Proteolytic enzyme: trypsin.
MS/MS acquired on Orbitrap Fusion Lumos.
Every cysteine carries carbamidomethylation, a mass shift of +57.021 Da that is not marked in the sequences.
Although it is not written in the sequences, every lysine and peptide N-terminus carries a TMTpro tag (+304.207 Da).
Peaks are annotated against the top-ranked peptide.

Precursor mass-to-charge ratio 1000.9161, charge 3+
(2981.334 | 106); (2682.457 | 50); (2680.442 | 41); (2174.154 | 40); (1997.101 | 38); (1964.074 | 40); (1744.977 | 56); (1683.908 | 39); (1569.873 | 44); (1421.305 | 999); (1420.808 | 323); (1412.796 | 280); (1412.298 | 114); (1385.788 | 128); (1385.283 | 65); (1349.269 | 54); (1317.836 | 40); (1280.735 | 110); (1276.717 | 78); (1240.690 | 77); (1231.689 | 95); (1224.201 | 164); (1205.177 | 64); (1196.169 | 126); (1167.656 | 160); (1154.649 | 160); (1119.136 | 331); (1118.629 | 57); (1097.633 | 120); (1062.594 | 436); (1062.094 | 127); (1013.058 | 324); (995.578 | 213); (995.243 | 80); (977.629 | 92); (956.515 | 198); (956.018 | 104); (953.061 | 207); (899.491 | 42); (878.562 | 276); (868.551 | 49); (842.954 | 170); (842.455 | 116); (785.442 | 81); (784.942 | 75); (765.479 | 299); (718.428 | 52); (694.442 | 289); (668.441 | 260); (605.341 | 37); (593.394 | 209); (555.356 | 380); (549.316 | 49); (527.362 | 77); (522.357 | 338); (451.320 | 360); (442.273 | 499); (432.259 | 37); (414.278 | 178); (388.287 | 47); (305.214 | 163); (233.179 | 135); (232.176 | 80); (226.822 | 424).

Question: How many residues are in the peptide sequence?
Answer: It contains 22 residues.

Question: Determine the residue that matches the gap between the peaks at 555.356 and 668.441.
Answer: The gap amounts to 113.085; the matching residue is leucine or isoleucine (L/I) at residue mass 113.084.

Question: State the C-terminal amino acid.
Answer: That is lysine (K).

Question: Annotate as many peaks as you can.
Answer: {"451.320": "y1 +K", "522.357": "y2 +A", "593.394": "y3 +A", "694.442": "y4 +T", "765.479": "y5 +A", "878.562": "y6 +L", "977.629": "y7 +V", "1317.836": "y10 +LNL", "442.273": "b1 +H", "555.356": "b2 +I", "668.441": "b3 +I", "868.551": "b5 +SI", "1097.633": "b7 +ND", "549.316": "b7^2", "784.942": "b11^2", "1683.908": "b12 +D", "842.455": "b12^2", "956.018": "b14^2 +LN", "1062.094": "b16^2 +LV", "1118.629": "b17^2 +L", "718.428": "b10-H2O^2", "1196.169": "b19-NH3^2", "1231.689": "b20-NH3^2", "414.278": "a1", "527.362": "a2", "995.243": "precursor-NH3^3", "305.214": "intact tag", "785.442": "b11^2+i", "842.954": "b12^2+i", "956.515": "b14^2+i", "995.578": "precursor-NH3^3+i"}

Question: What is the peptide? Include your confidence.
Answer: HIISINDLSRDDLNLVLATAAK
Reliability: 99%

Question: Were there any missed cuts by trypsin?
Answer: Yes; the enzyme missed 1, after R10.

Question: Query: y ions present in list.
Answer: y1, y2, y3, y4, y5, y6, y7 and y10.